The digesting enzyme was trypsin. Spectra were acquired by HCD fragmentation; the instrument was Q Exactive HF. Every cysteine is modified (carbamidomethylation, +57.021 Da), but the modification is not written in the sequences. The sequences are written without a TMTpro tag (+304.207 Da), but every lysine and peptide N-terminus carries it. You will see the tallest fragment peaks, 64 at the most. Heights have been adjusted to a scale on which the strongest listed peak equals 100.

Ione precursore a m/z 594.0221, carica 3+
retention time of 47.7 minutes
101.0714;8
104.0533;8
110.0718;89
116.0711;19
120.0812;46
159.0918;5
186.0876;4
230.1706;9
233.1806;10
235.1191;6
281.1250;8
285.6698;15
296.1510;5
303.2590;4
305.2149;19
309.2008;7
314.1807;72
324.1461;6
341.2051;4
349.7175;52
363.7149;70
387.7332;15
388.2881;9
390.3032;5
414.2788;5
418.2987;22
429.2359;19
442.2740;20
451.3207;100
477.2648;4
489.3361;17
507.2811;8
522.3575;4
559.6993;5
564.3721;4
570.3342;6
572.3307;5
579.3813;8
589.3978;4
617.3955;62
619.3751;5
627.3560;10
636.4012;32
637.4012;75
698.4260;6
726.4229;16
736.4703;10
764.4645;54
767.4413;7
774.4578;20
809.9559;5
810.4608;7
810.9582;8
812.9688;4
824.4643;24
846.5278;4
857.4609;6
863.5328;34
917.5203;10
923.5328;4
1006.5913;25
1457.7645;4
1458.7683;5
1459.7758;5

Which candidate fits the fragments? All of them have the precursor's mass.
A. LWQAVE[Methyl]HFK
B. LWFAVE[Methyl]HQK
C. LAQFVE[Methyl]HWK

Result: C, LAQFVE[Methyl]HWK. Matched b and y ions stand at 2 for A, 3 for B and 12 for C.

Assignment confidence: very likely, 90%
Labelled peaks: 451.32: y1; 637.40: y2; 774.46: y3; 387.73: y3++; 917.52: y4; 418.30: b1; 489.34: b2; 617.40: b3; 764.46: b4; 863.53: b5; 1006.59: b6; 572.33: b7++; 390.30: a1; 589.40: a3; 736.47: a4; 281.13: int. E[Methyl]H; 296.15: int. HW-CO; 324.15: int. HW; 101.07: immonium Q; 110.07: immonium H; 120.08: immonium F; 159.09: immonium W; 305.21: whole tag